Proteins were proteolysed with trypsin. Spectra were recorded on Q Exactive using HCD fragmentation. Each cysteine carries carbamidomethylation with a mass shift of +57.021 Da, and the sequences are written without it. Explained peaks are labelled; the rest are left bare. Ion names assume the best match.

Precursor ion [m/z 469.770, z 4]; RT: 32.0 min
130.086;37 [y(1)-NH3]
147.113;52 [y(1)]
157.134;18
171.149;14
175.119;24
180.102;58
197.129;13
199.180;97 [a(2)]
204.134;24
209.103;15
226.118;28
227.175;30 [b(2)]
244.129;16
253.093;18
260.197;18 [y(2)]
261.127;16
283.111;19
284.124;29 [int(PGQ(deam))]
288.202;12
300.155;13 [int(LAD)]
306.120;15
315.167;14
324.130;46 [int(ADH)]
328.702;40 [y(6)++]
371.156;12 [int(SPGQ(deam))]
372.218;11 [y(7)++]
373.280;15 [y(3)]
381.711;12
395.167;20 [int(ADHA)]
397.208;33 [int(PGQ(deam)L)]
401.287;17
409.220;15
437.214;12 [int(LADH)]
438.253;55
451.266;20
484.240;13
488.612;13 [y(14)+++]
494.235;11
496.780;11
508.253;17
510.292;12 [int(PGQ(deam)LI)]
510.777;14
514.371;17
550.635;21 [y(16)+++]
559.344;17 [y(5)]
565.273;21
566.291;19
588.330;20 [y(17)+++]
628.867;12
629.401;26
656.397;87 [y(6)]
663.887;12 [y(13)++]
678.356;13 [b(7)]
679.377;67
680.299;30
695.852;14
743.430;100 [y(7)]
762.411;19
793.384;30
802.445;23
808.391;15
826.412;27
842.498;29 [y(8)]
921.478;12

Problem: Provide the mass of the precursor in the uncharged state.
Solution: 1875.051 Da, found by subtracting 1.00728 from the m/z and multiplying the difference by 4.

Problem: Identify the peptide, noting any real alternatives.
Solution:
- ILADHAGLDKVSPGQ(deam)LIK (prob. 95%)

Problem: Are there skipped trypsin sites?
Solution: 1, located after K10.

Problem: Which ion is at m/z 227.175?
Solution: The ion at m/z 227.175 is b(2), corresponding to the first 2 residues (IL), charge 1+.